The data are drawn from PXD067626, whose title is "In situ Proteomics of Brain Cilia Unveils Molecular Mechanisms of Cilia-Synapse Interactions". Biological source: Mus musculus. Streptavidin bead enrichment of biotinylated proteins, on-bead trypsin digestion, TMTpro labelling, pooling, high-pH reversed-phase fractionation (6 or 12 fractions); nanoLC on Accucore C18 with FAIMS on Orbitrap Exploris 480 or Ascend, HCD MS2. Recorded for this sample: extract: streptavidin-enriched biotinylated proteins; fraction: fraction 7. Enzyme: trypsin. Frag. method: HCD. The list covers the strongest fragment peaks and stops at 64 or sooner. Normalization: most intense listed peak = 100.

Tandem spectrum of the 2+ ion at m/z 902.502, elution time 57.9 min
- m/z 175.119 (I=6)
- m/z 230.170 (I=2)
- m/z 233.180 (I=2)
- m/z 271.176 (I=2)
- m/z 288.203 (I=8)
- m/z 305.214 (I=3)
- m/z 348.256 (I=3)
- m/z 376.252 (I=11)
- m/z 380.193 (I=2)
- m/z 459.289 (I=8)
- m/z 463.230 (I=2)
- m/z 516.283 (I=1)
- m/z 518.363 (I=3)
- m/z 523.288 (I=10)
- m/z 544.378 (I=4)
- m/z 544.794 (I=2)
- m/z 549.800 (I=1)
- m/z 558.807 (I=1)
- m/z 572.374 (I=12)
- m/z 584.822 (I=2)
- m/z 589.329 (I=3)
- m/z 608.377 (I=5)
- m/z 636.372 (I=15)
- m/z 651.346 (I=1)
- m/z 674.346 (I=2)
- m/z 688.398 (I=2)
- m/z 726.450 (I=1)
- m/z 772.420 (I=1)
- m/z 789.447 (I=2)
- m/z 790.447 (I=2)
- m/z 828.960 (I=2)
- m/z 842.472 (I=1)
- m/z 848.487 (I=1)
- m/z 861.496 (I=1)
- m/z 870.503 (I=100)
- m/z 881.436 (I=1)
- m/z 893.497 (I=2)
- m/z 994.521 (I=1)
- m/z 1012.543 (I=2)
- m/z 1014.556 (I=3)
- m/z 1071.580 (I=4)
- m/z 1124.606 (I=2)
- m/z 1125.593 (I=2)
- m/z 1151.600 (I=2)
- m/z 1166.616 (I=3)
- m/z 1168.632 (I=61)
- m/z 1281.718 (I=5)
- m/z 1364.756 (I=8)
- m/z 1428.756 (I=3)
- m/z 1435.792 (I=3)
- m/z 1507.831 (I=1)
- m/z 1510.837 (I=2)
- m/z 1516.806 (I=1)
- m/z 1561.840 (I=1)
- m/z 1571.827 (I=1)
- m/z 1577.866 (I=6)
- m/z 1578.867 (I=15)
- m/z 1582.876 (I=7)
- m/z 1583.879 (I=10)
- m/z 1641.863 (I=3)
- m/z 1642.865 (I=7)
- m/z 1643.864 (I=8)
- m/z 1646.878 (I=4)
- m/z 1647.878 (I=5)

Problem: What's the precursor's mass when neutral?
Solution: Neutral mass: 1802.989 Da; formula: (m/z − 1.00728) × 2.

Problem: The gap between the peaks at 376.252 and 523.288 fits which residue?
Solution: Subtraction gives 147.036, which matches the residue mass of methionine (M) with oxidation (147.035).

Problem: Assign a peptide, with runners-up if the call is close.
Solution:
- [TMTpro]-AM[Oxidation]IPGPQTVATEIR, 0.99

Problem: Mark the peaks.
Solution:
m/z 175.119: y1
m/z 271.176: y2-NH3
m/z 288.203: y2
m/z 305.214: cleaved tag
m/z 348.256: a1
m/z 376.252: b1
m/z 380.193: PGPQ internal
m/z 459.289: b2-CH4SO
m/z 523.288: b2
m/z 572.374: b3-CH4SO
m/z 584.822: y11++
m/z 589.329: y5
m/z 608.377: a3
m/z 636.372: b3
m/z 688.398: y6
m/z 726.450: b5-CH4SO
m/z 789.447: y7
m/z 790.447: b5
m/z 870.503: prec-CH4SO++
m/z 893.497: prec-H2O++
m/z 1014.556: y9
m/z 1071.580: y10
m/z 1151.600: y11-NH3
m/z 1168.632: y11
m/z 1281.718: y12
m/z 1364.756: y13-CH4SO
m/z 1428.756: y13
m/z 1516.806: b12

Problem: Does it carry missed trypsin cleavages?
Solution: No.

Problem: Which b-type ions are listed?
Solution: b1, b2, b3, b5 and b12.

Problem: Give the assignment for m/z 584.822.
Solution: The peak at m/z 584.822 is the ion y11++, which here means the last 11 residues (PGPQTVATEIR), charge 2+.